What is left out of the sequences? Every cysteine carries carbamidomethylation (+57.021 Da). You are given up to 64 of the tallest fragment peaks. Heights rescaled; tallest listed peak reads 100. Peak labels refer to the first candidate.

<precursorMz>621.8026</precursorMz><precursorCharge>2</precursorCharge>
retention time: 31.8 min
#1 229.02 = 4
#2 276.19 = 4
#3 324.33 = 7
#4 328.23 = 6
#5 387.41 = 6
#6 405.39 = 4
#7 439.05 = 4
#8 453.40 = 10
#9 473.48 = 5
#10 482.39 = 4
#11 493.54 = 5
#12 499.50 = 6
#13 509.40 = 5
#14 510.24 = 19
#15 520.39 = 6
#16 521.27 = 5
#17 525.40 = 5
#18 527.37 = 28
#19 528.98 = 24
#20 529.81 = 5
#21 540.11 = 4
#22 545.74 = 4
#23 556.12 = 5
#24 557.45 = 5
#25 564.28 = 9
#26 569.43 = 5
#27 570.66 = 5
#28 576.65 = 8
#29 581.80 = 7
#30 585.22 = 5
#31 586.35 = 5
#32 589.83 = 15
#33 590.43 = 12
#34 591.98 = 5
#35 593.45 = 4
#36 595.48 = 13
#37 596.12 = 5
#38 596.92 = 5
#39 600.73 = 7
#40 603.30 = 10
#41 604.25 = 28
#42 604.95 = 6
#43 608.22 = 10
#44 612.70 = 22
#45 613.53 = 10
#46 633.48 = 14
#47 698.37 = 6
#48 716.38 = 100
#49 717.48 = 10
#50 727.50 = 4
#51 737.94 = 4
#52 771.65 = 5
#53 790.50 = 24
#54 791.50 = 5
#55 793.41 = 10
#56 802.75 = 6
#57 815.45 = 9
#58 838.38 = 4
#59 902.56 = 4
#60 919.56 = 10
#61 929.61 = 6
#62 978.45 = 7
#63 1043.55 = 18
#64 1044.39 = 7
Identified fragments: 276.19 y2+ +EK | 405.39 y3+ +E | 520.39 y4+ +D | 716.38 y6+ +PV | 815.45 y7+ +V | 929.61 y8+ +N | 1043.55 y9+ +N | 527.37 b5+ | 838.38 b8+ +PVD | 698.37 y6-H2O+ | 509.40 b5-H2O+ | 510.24 b5-NH3+ | 612.70 precursor-H2O++ | 717.48 y6+ 13C | 1044.39 y9+ 13C
Peptide call: AQNNVPVDEEK
Confidence in the match: 99%
Close rivals: none found
Mods: none | Matched intensity: 40% | Bonds covered: 7 of 10 | Source protein: Probable transcriptional regulatory protein Rleg2_3214 (Rleg2_3214, B5ZP73) | Observed mass: 1241.591 Da

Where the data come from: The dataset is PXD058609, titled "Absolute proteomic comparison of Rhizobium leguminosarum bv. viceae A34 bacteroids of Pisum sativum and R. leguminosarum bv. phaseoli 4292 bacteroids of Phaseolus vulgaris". Bacteroids purified from nodules, proteins acetone-precipitated, reduced, alkylated, digested with trypsin/Lys-C, spiked with Hi3 Phos B standard; nanoACQUITY UPLC 100 min gradient, LTQ-Orbitrap. Conditions of this sample: material: root nodule bacteroids. The protease here was trypsin. Fragmentation: CID; instrument: LTQ Orbitrap. MS2 resolution: low (0.5 m/z tolerance).